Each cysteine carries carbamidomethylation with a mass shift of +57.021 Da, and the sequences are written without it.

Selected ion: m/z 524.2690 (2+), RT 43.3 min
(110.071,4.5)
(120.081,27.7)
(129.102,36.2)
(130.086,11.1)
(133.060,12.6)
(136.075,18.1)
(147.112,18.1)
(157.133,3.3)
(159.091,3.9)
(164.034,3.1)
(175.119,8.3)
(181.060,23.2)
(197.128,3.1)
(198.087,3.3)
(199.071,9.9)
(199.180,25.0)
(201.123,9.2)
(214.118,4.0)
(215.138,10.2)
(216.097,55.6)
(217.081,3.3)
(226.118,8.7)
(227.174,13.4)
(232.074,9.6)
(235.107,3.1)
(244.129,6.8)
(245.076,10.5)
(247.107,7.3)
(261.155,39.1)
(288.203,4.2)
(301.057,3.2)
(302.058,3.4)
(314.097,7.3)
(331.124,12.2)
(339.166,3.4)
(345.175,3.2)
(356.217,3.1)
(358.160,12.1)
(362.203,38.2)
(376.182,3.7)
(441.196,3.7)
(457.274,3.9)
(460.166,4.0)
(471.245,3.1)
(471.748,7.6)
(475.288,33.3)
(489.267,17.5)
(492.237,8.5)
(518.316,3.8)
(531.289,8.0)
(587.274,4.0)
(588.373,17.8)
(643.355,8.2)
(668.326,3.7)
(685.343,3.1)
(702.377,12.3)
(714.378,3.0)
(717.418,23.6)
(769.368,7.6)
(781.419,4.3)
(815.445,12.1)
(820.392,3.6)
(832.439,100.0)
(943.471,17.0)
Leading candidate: QSN[Deamidated]ELLTNK
Chance of being right: 0.95
Monoisotopic mass: 1046.5244 Da | Share of listed intensity explained: 65% | Cleavages seen: 7 of 8 | Order taken from the database: Q1-S2
What each peak is:
832.439  y7
216.097  b2
261.155  y2
362.203  y3
129.102  y1-H2O
475.288  y4
199.180  int. LL-CO
717.418  y6
147.112  y1
588.373  y5
227.174  int. LL
331.124  b3
358.160  int. N[Deamidated]EL
130.086  y1-NH3
245.076  int. N[Deamidated]E
215.138  int. LT
199.071  b2-NH3
769.368  b7-H2O
314.097  b3-NH3
244.129  y2-NH3
460.166  b4
457.274  y4-H2O
668.326  b6-H2O
198.087  b2-H2O
217.081  int. N[Deamidated]E-CO
345.175  y3-NH3
471.245  int. N[Deamidated]ELL
197.128  int. LT-H2O
356.217  int. ELL

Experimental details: The sample was sourced from Homo sapiens. Peptide fragmentation: HCD.